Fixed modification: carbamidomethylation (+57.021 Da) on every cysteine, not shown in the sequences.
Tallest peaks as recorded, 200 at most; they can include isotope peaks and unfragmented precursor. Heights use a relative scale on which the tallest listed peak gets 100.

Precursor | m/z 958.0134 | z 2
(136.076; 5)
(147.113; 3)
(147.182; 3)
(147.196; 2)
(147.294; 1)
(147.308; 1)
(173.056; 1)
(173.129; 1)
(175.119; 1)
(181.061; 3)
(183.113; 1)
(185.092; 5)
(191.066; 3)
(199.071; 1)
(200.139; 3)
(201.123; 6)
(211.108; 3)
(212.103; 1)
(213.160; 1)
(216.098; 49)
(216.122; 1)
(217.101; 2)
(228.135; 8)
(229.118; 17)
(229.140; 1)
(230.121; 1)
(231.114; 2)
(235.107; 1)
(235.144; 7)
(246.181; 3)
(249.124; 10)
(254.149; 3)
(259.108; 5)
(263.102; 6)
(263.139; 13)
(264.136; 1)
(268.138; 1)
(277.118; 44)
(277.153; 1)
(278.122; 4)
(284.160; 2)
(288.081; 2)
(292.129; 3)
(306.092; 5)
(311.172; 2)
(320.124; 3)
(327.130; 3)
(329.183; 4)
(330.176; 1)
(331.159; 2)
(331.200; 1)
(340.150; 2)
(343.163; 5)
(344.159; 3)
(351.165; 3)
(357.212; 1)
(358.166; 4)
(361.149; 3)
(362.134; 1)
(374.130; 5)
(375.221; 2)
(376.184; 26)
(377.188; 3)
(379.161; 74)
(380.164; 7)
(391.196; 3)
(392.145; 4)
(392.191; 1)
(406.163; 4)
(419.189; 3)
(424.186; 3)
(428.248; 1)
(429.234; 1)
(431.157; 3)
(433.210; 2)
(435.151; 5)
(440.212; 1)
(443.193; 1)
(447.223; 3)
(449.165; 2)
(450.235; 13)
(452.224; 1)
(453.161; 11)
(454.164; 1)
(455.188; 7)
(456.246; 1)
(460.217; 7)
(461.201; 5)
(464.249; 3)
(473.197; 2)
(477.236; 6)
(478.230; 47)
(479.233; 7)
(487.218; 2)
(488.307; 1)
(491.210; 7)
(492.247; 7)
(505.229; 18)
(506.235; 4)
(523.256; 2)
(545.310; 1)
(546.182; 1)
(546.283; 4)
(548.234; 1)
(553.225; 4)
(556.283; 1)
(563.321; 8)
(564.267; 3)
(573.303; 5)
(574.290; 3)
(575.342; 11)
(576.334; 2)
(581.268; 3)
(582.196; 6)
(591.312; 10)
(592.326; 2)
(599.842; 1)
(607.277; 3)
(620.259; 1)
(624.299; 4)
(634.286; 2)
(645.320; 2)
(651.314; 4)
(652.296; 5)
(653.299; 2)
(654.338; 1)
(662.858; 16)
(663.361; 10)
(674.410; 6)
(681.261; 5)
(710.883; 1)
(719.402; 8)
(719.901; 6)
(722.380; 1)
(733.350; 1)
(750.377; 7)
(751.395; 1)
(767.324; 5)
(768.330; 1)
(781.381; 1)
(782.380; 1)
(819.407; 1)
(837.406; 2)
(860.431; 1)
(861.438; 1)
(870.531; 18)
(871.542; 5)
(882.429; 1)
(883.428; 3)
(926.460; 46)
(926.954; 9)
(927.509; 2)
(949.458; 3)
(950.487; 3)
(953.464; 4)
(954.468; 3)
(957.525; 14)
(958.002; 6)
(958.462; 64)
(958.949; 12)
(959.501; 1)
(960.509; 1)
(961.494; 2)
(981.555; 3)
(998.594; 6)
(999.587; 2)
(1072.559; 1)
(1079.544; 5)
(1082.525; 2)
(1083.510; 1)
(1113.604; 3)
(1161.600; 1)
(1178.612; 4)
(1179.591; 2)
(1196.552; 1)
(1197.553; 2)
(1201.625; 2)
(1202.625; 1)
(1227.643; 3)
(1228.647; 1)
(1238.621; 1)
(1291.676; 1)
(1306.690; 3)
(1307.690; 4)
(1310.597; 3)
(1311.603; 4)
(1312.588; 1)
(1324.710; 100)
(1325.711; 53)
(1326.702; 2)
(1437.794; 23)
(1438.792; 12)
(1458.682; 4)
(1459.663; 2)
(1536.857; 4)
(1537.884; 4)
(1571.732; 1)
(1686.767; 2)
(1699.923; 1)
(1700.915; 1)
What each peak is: y1 +K at 147.11 | y2 +V at 246.18 | y3 +E at 375.22 | y4 +L at 488.31 | y5 +S at 575.34 | y6 +V at 674.41 | y8 +PV at 870.53 | y9 +Q at 998.59 | y12 +PND at 1324.71 | y12++ at 662.86 | y13 +L at 1437.79 | y13++ at 719.40 | y14 +V at 1536.86 | y15 +Y at 1699.92 | b2 +SQ at 216.10 | b3 +Y at 379.16 | b4 +V at 478.23 | b5 +L at 591.31 | y3-H2O at 357.21 | y9-NH3 at 981.56 | y12-H2O at 1306.69 | y12-NH3 at 1307.69 | y13-NH3++ at 710.88 | b2-NH3 at 199.07 | b3-H2O at 361.15 | b3-NH3 at 362.13 | b4-H2O at 460.22 | b4-NH3 at 461.20 | b5-H2O at 573.30 | b5-NH3 at 574.29 | a3 at 351.17 | a4 at 450.24 | a5 at 563.32 | int. SL-CO at 173.13 | int. SL-H2O at 183.11 | int. SL at 201.12 | int. EV-H2O at 211.11 | int. PN at 212.10 | int. VL at 213.16 | int. EV at 229.12 | int. YV-CO at 235.14 | int. YV at 263.14 | int. QY-CO at 264.14 | int. QY at 292.13 | int. PND at 327.13 | int. QYV at 391.20 | int. VSLE at 429.23 | int. LPND at 440.21 | int. PNDQ at 455.19 | Y immonium at 136.08 | b2 M+1 at 217.10 | int. EV M+1 at 230.12 | b3 M+1 at 380.16 | b4 M+1 at 479.23 | y12++ M+1 at 663.36 | y13++ M+1 at 719.90 | y12 M+1 at 1325.71 | y13 M+1 at 1438.79 | y15 M+1 at 1700.92
Call: SQYVLPNDQPVVSLEVK
Match probability: 0.99
Molecular formula: C86H139N21O28; Theoretical neutral mass: 1914.0098 Da; Precursor mass error: +1.3 ppm; Cleavages seen: 12 of 16; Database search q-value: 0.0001; From protein: Dipeptidyl peptidase 3 (PSYICH_LOCUS7963, A0A9P0CVY9); Location: 8-24; Observed mass: 1914.012 Da
Apparently also in the isolation window: NLDLFNNEATTVENYR (2+, m/z 956.96): y1 at 175.12 | b2 at 228.14 | b3 at 343.16 | y3 at 452.22 | b4 at 456.25 | y4 at 581.27 | y6 at 781.38 | y7 at 882.43 | y8 at 953.46 | y10 at 1196.55 | y11 at 1310.60

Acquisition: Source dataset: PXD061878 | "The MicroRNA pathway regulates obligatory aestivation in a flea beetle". The sample was taken from Psylliodes chrysocephalus. Sample details: material: whole body, adult females (pool of 4). Protein cleavage by trypsin. The instrument was Q Exactive, and the fragmentation method was HCD.